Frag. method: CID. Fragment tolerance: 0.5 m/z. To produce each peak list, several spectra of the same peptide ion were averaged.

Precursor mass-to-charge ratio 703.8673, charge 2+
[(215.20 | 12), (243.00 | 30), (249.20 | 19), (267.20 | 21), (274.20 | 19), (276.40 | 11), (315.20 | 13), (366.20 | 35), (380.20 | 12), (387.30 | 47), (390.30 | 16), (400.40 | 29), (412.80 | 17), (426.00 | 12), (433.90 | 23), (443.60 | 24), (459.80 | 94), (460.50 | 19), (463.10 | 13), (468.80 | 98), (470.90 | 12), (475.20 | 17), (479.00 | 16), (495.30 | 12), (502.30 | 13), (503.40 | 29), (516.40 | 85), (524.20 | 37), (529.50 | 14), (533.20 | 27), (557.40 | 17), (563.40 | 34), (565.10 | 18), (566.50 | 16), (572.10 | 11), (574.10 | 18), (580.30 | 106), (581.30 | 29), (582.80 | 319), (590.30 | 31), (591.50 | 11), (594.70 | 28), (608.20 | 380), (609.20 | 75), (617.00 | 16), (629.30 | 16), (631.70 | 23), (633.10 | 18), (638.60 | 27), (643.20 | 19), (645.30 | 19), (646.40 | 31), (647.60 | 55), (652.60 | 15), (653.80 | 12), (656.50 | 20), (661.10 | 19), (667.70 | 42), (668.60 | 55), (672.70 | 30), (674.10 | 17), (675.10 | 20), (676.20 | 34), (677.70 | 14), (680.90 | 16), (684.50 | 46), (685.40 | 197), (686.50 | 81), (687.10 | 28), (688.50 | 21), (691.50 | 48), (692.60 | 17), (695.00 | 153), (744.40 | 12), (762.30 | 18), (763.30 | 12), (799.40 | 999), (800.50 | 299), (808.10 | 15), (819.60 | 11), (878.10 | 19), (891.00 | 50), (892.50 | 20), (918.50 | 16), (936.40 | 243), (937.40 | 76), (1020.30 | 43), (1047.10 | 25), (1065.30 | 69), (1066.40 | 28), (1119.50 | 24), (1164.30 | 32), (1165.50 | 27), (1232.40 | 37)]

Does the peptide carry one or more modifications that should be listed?
No modifications to list.

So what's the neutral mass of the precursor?
Computed: 1405.720 Da. Method: (m/z − 1.00728) × 2.

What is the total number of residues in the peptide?
It has 12 residues.

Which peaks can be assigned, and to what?
y7 (799.40); b5 (608.20); y10^2+ (582.80); y7 isotope (800.50); y8 (936.40); y6-NH3 (685.40); p-H2O^2+ (695.00); a5 (580.30); y8^2+ (468.80); y8-H2O^2+ (459.80); y4 (516.40); y6-NH3 isotope (686.50); y8 isotope (937.40); b5 isotope (609.20); y9 (1065.30); y3 (387.30); b9 (1020.30); b11 (1232.40); b5-H2O (590.30); b2 (243.00); y9 isotope (1066.40); y9^2+ (533.20); b10 (1119.50)

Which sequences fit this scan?
LEVEHPGEEVLR, 0.99

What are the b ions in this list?
b2, b5, b9, b10 and b11.

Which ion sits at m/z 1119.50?
Peak at m/z 1119.50, assigned b10: the first 10 residues (LEVEHPGEEV), charge 1+.

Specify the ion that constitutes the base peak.
The annotation at m/z 799.40 is y7, which stands for the last 7 residues (PGEEVLR), charge 1+.